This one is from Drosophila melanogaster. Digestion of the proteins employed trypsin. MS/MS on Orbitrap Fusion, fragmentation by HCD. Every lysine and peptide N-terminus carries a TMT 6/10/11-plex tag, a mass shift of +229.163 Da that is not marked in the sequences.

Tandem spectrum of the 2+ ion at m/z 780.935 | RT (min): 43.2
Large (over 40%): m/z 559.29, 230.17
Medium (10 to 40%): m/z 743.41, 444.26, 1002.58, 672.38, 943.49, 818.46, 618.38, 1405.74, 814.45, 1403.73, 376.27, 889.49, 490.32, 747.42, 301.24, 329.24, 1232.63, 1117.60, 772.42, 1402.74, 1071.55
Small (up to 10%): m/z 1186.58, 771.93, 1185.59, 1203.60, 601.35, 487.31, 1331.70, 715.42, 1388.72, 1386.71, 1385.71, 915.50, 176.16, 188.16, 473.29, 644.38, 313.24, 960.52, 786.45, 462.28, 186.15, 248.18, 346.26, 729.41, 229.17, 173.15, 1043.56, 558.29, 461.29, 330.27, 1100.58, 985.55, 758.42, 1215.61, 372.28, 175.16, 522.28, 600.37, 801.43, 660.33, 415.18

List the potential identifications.
VDDLAAEQNK [99%]

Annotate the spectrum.
230.17: intact tag; 301.24: a1; 329.24: b1; 376.27: y1; 415.18: internal DDLA; 444.26: b2; 473.29: y2-NH3; 490.32: y2; 559.29: b3; 600.37: y3-H2O; 601.35: y3-NH3; 618.38: y3; 644.38: a4; 672.38: b4; 715.42: a5; 729.41: y4-H2O; 743.41: b5; 747.42: y4; 771.93: precursor-H2O++; 772.42: precursor-NH3++; 786.45: a6; 801.43: y5-NH3; 814.45: b6; 818.46: y5; 889.49: y6; 915.50: a7; 943.49: b7; 985.55: y7-NH3; 1002.58: y7; 1043.56: a8; 1071.55: b8; 1100.58: y8-NH3; 1117.60: y8; 1185.59: b9; 1215.61: y9-NH3; 1232.63: y9

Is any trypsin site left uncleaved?
The peptide contains none.